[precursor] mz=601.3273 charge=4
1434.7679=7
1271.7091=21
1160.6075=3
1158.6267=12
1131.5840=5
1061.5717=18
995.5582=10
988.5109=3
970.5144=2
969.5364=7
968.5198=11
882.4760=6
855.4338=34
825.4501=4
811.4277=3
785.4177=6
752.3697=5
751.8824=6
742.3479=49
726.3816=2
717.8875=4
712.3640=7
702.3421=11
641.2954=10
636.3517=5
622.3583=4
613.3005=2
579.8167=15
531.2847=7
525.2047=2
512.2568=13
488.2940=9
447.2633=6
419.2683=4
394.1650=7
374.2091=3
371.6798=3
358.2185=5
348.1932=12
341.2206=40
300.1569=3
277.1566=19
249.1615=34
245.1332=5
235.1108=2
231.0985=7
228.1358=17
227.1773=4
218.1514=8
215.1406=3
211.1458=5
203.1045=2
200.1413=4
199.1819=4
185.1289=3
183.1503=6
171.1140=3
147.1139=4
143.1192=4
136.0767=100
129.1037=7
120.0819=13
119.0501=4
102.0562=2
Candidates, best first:
1. LYAVVTREEPIYIITEYMAK, 99%
Formula: C112H176N24O32S
Backbone bonds with an ion: 13 of 19
Protein: Tyrosine-protein kinase Lyn (LYN, P07948)
Position in protein: 305-324
Taxon: Homo sapiens
Observed mass: 2401.280 Da
Order not shown by the fragments: L1-Y2, V5-E9, Y17-M18
Annotated peaks: 102.0562 -> Imm-E | 129.1037 -> y(1)-H2O | 136.0767 -> Imm-Y | 143.1192 -> int(AV-CO) | 147.1139 -> y(1) | 171.1140 -> int(AV) | 183.1503 -> int(PI-CO) | 199.1819 -> int(II-CO) | 200.1413 -> y(2)-H2O | 203.1045 -> int(TE-CO) | 211.1458 -> int(PI) | 215.1406 -> int(IT) | 218.1514 -> y(2) | 227.1773 -> int(II) | 231.0985 -> int(TE) | 235.1108 -> int(YA) | 249.1615 -> a(2) | 277.1566 -> b(2) | 348.1932 -> b(3) | 371.6798 -> y(6) 2+ | 374.2091 -> int(PIY) | 394.1650 -> int(TEY) | 419.2683 -> a(4) | 447.2633 -> b(4) | 512.2568 -> y(4) | 525.2047 -> int(TEYM) | 531.2847 -> b(9) 2+ | 579.8167 -> b(10) 2+ | 636.3517 -> b(11) 2+ | 641.2954 -> y(5) | 717.8875 -> b(12) 2+ | 742.3479 -> y(6) | 855.4338 -> y(7) | 968.5198 -> y(8) | 1061.5717 -> b(9) | 1131.5840 -> y(9) | 1158.6267 -> b(10) | 1271.7091 -> b(11) | 1434.7679 -> b(12)

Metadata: Material from Homo sapiens was analysed. Conditions of this sample: extract: whole proteome; method: triplex SILAC (light/medium/heavy), basic reversed-phase fractionation, Q Exactive; silac mix: light DMSO, medium lenalidomide 1 uM, heavy lenalidomide 10 uM; fraction: 23. Peptides were produced with trypsin as the protease. Acquired with HCD fragmentation.